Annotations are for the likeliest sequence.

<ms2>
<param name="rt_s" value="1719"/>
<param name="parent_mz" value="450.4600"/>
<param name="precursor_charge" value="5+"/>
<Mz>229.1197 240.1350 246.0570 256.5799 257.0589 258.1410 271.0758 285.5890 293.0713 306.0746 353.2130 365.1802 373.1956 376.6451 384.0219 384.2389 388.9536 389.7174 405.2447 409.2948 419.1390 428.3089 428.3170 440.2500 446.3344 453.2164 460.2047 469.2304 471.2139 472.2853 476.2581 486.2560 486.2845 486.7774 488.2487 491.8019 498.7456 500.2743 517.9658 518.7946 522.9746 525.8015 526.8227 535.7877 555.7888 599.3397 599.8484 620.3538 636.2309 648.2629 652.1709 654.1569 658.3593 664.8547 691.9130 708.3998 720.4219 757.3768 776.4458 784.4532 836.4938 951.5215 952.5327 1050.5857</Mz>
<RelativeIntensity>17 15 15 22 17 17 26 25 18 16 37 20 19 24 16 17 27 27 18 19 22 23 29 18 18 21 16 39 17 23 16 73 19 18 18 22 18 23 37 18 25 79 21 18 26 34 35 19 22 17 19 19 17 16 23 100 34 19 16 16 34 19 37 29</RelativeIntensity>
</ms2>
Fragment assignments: y5 (708.3998); y6 (836.4938); y7 (951.5215); y7++ (476.2581); y8 (1050.5857); y8++ (525.8015); y9++ (599.3397); y12+++ (522.9746); b2 (258.1410); b4 (486.2560); b10++ (599.8484); b2-H2O (240.1350); b3-H2O (353.2130); b4-NH3 (469.2304)
Suggested sequence: KELDPVQKLFVDKIREYK
Reliability: probable, 90%
Modifications: none | Calculated monoisotopic mass: 2247.2627 Da | Error: +0.4 ppm | Precursor neutral mass: 2247.264 Da

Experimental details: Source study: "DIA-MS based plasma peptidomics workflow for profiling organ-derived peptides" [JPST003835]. Source organism: Mus musculus. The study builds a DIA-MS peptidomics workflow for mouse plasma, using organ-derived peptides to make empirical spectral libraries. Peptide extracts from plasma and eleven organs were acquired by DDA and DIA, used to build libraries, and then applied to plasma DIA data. Experimental condition: material: kidney; extract: endogenous peptide extract. Protease: none. Instrument of acquisition: timsTOF HT.